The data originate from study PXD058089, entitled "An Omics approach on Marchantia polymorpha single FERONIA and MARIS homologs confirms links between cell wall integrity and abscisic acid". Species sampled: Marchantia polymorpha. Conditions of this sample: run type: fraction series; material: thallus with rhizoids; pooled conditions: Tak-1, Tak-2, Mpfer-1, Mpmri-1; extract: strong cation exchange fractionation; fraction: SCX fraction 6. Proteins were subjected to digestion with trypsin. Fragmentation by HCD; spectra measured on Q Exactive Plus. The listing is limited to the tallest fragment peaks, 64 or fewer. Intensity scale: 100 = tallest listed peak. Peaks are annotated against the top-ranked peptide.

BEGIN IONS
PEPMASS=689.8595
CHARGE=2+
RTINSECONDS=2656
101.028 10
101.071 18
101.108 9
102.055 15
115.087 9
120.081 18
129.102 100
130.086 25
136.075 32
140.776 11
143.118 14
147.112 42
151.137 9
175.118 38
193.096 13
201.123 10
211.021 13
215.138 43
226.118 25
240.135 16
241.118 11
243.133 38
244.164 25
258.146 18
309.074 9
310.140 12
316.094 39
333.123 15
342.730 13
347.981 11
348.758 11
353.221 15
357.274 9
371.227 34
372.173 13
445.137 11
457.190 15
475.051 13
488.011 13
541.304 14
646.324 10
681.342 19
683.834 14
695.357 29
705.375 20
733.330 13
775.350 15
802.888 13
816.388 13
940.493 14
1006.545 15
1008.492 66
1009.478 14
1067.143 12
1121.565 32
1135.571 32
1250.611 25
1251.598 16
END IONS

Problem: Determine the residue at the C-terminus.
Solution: The residue is lysine (K).

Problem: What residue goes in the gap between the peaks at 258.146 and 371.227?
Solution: Delta = 113.081; match: leucine or isoleucine (L/I) (residue mass 113.084).

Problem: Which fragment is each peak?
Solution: 147.112 y1, 681.342 y5, 1008.492 y8, 1121.565 y9, 1250.611 y10, 258.146 b2, 371.227 b3, 940.493 b8, 129.102 y1-H2O, 130.086 y1-NH3, 240.135 b2-H2O, 241.118 b2-NH3, 101.108 a1, 372.173 internal EEI, 457.190 internal PTEE, 102.055 E immonium, 136.075 Y immonium

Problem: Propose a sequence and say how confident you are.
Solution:
#1 KELPTEEIYEK (99%)

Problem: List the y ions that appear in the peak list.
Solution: y1, y5, y8, y9 and y10.